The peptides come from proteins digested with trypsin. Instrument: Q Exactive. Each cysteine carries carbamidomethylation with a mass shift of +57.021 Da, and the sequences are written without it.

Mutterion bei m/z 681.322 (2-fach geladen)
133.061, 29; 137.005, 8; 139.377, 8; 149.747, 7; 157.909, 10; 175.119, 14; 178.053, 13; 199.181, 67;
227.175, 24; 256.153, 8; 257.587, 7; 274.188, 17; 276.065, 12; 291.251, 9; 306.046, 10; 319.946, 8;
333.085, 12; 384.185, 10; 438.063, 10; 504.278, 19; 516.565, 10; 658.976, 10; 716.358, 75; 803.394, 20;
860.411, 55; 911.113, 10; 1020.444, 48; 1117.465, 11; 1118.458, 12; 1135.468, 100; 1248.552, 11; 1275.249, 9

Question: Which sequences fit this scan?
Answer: ILDCGSPDTEVR (confident)

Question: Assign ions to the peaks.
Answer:
y1 175.119
a2 199.181
b2 227.175
y2 274.188
internal DC 276.065
internal DCG 333.085
y4 504.278
y6 716.358
y7 803.394
y8 860.411
y9 1020.444
y10-H2O 1117.465
y10 1135.468
y11 1248.552

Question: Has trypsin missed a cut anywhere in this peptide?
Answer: No missed sites.

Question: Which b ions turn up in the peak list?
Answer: b2.